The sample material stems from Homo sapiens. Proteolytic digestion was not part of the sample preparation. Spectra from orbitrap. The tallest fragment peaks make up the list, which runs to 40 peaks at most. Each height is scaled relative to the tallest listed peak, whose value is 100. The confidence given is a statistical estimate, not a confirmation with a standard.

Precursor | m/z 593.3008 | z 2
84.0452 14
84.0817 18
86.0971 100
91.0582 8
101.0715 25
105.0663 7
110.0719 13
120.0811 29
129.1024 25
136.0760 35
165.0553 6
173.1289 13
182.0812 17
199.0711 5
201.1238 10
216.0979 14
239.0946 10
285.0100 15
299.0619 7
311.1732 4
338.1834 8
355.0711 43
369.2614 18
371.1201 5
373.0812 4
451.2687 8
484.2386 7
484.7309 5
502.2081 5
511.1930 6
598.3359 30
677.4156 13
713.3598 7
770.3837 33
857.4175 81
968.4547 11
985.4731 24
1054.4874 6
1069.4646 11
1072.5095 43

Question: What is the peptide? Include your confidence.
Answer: ISQSGDFLRY
How sure: 99%

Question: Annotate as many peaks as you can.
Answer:
86.0971  immonium L/I
857.4175  y7
1072.5095  y9
136.0760  immonium Y
770.3837  y6
598.3359  y4
120.0811  immonium F
101.0715  immonium Q
985.4731  y8
182.0812  y1
84.0452  immonium Q-NH3
216.0979  int SQ
173.1289  a2
968.4547  y8-NH3
201.1238  b2
451.2687  y3
338.1834  y2
713.3598  y5
484.2386  y8-H2O^2+
1054.4874  y9-H2O
484.7309  y8-NH3^2+
311.1732  b3-H2O

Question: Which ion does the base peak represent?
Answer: m/z 86.0971 = immonium L/I; the immonium ion of leucine or isoleucine.

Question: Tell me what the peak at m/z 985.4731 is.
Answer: The ion at m/z 985.4731 is y8, corresponding to the last 8 residues (QSGDFLRY), charge 1+.

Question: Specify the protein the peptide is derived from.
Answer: Peptidyl-prolyl cis-trans isomerase FKBP9 (FKBP9, O95302), residues 274 to 283.

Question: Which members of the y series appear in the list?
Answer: y1, y2, y3, y4, y5, y6, y7, y8 and y9.